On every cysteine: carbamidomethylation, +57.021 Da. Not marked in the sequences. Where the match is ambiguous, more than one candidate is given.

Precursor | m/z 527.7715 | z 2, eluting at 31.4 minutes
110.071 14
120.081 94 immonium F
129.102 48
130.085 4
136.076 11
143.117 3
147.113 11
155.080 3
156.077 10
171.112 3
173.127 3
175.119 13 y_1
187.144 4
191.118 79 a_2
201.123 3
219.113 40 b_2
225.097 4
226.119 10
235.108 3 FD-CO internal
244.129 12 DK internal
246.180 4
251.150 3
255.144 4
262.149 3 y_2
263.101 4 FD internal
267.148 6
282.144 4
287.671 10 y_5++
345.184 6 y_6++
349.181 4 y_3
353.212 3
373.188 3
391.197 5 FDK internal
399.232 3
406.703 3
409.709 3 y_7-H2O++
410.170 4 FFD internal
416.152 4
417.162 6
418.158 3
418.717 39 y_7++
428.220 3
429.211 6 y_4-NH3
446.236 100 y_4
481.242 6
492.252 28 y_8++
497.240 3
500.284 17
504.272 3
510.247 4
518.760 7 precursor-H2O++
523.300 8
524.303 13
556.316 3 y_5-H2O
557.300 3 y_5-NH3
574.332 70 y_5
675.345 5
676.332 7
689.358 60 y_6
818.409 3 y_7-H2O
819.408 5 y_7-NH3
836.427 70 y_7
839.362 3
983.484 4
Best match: AFFDKPSSR (high, 99%)
Modifications: none
Chemical formula: C48H71N13O14
Calculated monoisotopic mass: 1053.5243 Da
Precursor error: +3.9 ppm
Matched intensity: 73%
Cleavage: one end was not made by the enzyme

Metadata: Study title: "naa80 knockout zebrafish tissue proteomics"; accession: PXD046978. The biological source of the sample is Danio rerio. Tissue lysis in NP-40 buffer, reduction/alkylation, protein aggregation capture on magnetic beads, trypsin/LysC digestion, C18 desalting; nanoLC 50 cm C18, 195 min gradient, Orbitrap Exploris 480 DDA Top15 HCD. Sample conditions: material: gut; genotype: wild type. Proteolytic enzyme: trypsin. The mass spectrometer used was Orbitrap Exploris 480, with HCD as the fragmentation method.